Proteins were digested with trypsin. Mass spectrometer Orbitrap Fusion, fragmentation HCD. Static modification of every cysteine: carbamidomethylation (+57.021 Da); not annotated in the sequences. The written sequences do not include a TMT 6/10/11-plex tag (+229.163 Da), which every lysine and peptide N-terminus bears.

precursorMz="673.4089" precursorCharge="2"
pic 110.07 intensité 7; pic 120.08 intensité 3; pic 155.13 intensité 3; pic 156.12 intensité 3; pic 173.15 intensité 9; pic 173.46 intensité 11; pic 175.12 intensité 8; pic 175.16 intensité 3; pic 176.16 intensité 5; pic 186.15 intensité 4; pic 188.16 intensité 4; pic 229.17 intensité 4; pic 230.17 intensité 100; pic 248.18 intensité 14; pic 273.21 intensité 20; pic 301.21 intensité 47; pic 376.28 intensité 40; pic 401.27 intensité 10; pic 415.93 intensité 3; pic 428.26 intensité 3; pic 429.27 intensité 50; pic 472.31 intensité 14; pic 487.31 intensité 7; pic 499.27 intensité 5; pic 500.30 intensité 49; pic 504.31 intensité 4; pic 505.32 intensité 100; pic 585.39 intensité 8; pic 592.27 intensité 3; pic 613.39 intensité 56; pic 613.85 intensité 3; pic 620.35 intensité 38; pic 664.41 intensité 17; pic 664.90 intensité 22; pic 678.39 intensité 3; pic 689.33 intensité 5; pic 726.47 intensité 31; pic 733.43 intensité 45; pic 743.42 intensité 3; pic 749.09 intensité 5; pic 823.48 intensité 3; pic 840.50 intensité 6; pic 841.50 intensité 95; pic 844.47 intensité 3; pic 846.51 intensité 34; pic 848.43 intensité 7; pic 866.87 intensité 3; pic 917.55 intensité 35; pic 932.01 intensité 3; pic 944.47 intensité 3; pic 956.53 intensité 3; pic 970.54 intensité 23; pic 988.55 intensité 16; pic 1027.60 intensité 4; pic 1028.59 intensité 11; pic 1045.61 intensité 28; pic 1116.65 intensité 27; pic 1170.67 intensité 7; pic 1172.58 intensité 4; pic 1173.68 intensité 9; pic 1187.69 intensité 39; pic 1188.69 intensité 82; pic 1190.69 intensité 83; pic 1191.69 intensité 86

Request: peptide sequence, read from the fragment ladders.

The precursor m/z of 673.4089 at charge 2+ translates to a neutral mass of 1344.803 Da.

Series: y; read from: C-terminus; start: water plus a proton (19.018):
y1 376.28: +357.26 = K(+229.16)
y2 505.32: +129.04 = E
y3 620.35: +115.03 = D
y4 733.43: +113.08 = L/I
y5 846.51: +113.08 = L/I
y6 917.55: +71.04 = A
y7 1045.61: +128.06 = Q
Gap from the last y ion to MH+: 300.20 = A with the terminal +229.16

With a proton (1.007) as the starting point, the b ladder from the N-terminus reads:
b1 301.21: +300.20 = A with the terminal +229.16
b2 429.27: +128.06 = Q
b3 500.30: +71.03 = A
b4 613.39: +113.09 = L/I
b5 726.47: +113.08 = L/I
b6 841.50: +115.03 = D
b7 970.54: +129.04 = E
From the last b ion to the whole peptide (MH+, less water): 357.26 = K(+229.16)

The matched sequence, AQALLDEK, has a theoretical mass of 1344.802 Da. Note that the steps do not separate L from I.

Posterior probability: 99%
Peak annotations: tag ion (230.17); a1 (273.21); b1 (301.21); y1 (376.28); a2 (401.27); b2 (429.27); a3 (472.31); y2-H2O (487.31); b3 (500.30); y2 (505.32); a4 (585.39); b4 (613.39); y3 (620.35); precursor-H2O++ (664.41); precursor-NH3++ (664.90); b5 (726.47); y4 (733.43); b6-H2O (823.48); b6 (841.50); y5 (846.51); y6 (917.55); b7 (970.54); y7-H2O (1027.60); y7-NH3 (1028.59); y7 (1045.61)